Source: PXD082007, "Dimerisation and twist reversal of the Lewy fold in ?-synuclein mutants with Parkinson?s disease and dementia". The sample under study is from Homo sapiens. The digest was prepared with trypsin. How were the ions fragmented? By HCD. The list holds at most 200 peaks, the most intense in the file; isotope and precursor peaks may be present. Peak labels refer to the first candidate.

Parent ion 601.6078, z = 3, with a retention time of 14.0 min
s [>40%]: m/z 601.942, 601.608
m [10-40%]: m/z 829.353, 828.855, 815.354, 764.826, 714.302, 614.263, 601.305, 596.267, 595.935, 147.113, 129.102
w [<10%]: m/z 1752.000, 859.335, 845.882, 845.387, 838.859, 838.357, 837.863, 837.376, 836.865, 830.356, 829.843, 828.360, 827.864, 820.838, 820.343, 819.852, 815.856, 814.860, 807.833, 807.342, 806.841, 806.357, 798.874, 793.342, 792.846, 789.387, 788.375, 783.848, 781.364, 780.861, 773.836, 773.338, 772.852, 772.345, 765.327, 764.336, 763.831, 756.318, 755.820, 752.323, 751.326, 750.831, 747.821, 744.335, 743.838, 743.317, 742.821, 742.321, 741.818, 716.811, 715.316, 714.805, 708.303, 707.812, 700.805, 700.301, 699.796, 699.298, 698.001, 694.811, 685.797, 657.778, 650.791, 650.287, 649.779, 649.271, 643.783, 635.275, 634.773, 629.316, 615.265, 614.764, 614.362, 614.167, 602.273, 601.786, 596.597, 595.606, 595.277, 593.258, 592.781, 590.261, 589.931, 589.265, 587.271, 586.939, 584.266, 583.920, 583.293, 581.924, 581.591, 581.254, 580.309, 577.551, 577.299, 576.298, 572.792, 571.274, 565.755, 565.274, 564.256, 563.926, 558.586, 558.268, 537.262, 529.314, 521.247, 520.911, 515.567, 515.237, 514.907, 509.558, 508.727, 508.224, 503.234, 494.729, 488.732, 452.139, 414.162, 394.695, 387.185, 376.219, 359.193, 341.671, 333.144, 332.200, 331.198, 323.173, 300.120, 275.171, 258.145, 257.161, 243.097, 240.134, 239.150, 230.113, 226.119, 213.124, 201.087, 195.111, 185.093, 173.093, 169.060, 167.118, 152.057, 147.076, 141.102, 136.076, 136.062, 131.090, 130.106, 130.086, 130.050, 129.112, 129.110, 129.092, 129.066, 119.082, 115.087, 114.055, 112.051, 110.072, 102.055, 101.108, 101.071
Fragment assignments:
147.113,y1 +K
275.171,y2 +Q
376.219,y3 +T
576.298,y5 +AE
788.375,y7 +PD
394.695,y7 2+
537.262,y9 2+ +ER
780.861,y14 2+
520.911,y14 3+
845.387,y15 2+ +E
563.926,y15 3+
114.055,b1 +[+42.0106]-A
243.097,b2 +E
300.120,b3 +G
414.162,b5 +GG
859.335,b8 +C[+57.0215]RE
508.224,b9 2+ +R
614.263,b11 2+ +PD
649.779,b12 2+ +A
714.302,b13 2+ +E
764.826,b14 2+ +T
828.855,b15 2+ +Q
129.102,y1-H2O
130.086,y1-NH3
257.161,y2-H2O
258.145,y2-NH3
359.193,y3-NH3
743.838,y13-NH3 2+
772.345,y14-NH3 2+
836.865,y15-NH3 2+
755.820,b14-H2O 2+
819.852,b15-H2O 2+
820.343,b15-NH3 2+
595.606,precursor-H2O 3+
595.935,precursor-NH3 3+
601.608,precursor 3+
173.093,int(AE-CO)
201.087,int(AE)
230.113,int(TQ)
101.071,imm Q
101.108,imm K
102.055,imm E
129.112,imm R
131.090,y1-NH3 isotope
508.727,b9 2+ isotope
521.247,y14 3+ isotope
564.256,y15 3+ isotope
577.299,y5 isotope
596.267,precursor-NH3 3+ isotope
596.597,precursor-NH3 3+ 2nd isotope
601.942,precursor 3+ isotope
602.273,precursor 3+ 2nd isotope
614.764,b11 2+ isotope
615.265,b11 2+ 2nd isotope
714.805,b13 2+ isotope
744.335,y13-NH3 2+ isotope
756.318,b14-H2O 2+ isotope
765.327,b14 2+ isotope
772.852,y14-NH3 2+ isotope
781.364,y14 2+ isotope
820.838,b15-NH3 2+ isotope
829.353,b15 2+ isotope
845.882,y15 2+ isotope
Shortlist:
1) [+42.0106]-AEGGGC[+57.0215]RERPDAETQK (confidence 99%)
Mods: acetylation on the N-terminus and carbamidomethylation on C6
Calculated monoisotopic mass: 1801.8013 Da
Precursor mass error: +0.1 ppm
Matched intensity: 69%
Cleavages seen: 12 of 15
Species: Homo sapiens
Precursor neutral mass: 1801.802 Da
Residues the ladder does not order: C6-R7, P10-D11